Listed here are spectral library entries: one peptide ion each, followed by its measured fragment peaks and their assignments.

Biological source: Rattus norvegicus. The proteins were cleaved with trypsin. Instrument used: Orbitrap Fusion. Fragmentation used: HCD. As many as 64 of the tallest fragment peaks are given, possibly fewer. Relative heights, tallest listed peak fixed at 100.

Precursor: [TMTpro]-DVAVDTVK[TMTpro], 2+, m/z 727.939
173.150 3
173.498 9
173.503 5
174.153 4
178.166 2
179.170 5
230.170 42
232.177 6
233.180 17
290.184 2
305.214 21 whole tag
322.241 3
323.225 2
348.257 4
387.187 2 int. AVDT
388.288 6
420.241 100 b1
451.320 90 y1
468.245 4
486.255 2
491.315 8 a2
519.310 48 b2
550.388 22 y2
562.352 7 a3
590.347 69 b3
605.325 2
607.410 2
611.346 2
633.422 2 y3-H2O
651.436 64 y3
661.420 9 a4
689.415 43 b4
718.934 7 p-H2O++
748.451 3 y4-H2O
766.463 37 y4
804.442 71 b5
861.462 4
861.502 3
865.531 20 y5
875.509 2
877.496 4 a6
880.518 2
887.479 11 b6-H2O
905.489 29 b6
936.568 20 y6
960.530 4
976.562 5 a7
986.547 12 b7-H2O
1004.557 19 b7
1022.570 3
1035.636 17 y7
1150.663 12
1222.698 3
1225.708 8
1276.719 5
1279.729 2
1280.731 4
1281.737 4
1282.733 5
1293.735 20
1294.735 37
1297.745 24
1298.748 29
1299.752 42
P(correct): 99%

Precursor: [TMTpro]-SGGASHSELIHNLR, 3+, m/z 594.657
158.092 5 y1-NH3
169.097 4
173.498 8
175.119 29 y1
179.093 7
197.103 8 int. SH-CO
207.088 5 int. SH-H2O
217.082 6 int. SE
225.098 13 int. SH
230.170 8
239.114 5
252.109 13 int. HN
270.156 11 y4++
288.203 12 y2
305.215 8 whole tag
330.166 5 int. SEL
347.183 4
365.193 9 int. IHN
385.220 9 y3-NH3
387.215 29
392.207 12 b6-H2O++
392.247 8 b1
401.212 25 b6++
402.246 21 y3
421.726 6
430.731 11
435.723 29 b7-H2O++
444.729 30 b7++
451.320 9
486.247 10
495.253 12
500.245 36 b8-H2O++
504.245 11
506.289 23 b3
509.250 36 b8++
522.279 14 y4-NH3
539.305 63 y4
549.332 18 a4
550.802 10 y9-H2O++
556.786 5 b9-H2O++
559.807 7 y9++
562.823 6
563.317 6
565.257 7
565.792 15 b9++
577.327 60 b4
580.308 5
588.654 8 p-H2O+++
636.364 18 a5
646.348 35 b5-H2O
652.389 43 y5
664.359 100 b5
739.380 5
765.473 45 y6
810.915 4
811.916 5
813.923 8
876.505 5 y7-H2O
894.515 39 y7
963.537 7 y8-H2O
964.524 7 y8-NH3
981.547 84 y8
1118.605 10 y9
1205.638 5 y10
P(correct): 99%

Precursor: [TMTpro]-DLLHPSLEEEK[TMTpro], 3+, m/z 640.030
157.097 10 int. PS-CO
167.081 10 int. PS-H2O
173.128 6 int. SL-CO
173.498 7
175.119 2
185.092 16 int. PS
201.123 3 int. SL
215.139 2 int. LE-CO
230.170 9
233.180 4
235.119 9 int. HP
241.082 2 int. EE-H2O
243.134 4 int. LE
259.092 3 int. EE
280.165 12 int. PSL-H2O
298.176 7 int. PSL
305.214 7 whole tag
364.234 3 int. LLH
372.177 2 int. LEE
378.240 6
388.288 5
392.238 23 b4++
399.224 3
419.239 2
420.241 37 b1
427.219 8 int. PSLE
440.764 3 b5++
451.320 28 y1
470.282 3
475.275 13 b6-H2O++
484.280 10 b6++
505.330 6 a2
531.817 3 b7-H2O++
532.321 4 b7-H2O++ 13C
533.325 58 b2
556.261 4 int. PSLEE
562.352 4 y2-H2O
568.312 7 y7++
580.362 23 y2
605.343 3 b8++
618.414 16 a3
627.836 3 y8-H2O++
645.406 5
646.409 100 b3
669.864 2 b9++
685.303 2 int. PSLEEE
691.394 5 y3-H2O
709.405 23 y3
739.479 2
755.473 18 a4
783.468 27 b4
820.437 6 y4-H2O
838.448 20 y4
879.474 3
881.983 3
951.531 12 y5
976.481 2
979.495 2
980.499 3
1020.553 3 y6-H2O
1038.564 9 y6
1117.606 3 y7-H2O
1123.622 2
1135.616 15 y7
P(correct): 99%

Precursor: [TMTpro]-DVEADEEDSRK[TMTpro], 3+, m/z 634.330
173.502 21
175.119 52
230.170 39
232.177 9
233.180 17
244.140 8
262.151 23
274.187 14
305.214 39 whole tag
323.225 11
347.730 100 y3++
348.257 9
353.748 42
376.251 11
388.288 22
405.244 10 y4++
411.262 7
420.241 41 b1
451.320 51 y1
468.776 12
493.783 11
519.310 17 b2
533.317 10
533.850 7
534.286 36 y6++
534.315 15
537.327 10
538.331 13
540.335 16
546.354 9
551.372 9
555.363 26
581.322 9
620.320 8
625.826 23
626.318 29
626.379 12
627.821 14
648.352 21 b3
677.426 7 y3-NH3
694.453 17 y3
719.394 10 b4
734.840 26
741.375 9 y10++
741.875 19
834.417 24 b5
862.413 7
863.917 12
864.921 13
870.422 16
870.924 39
871.424 49
872.929 42
873.432 59
873.933 69
911.443 8
1094.544 20
1107.645 9
1207.526 11 b8
1579.705 12
1580.705 18
1586.719 8
1587.728 11
1590.739 22
P(correct): 99%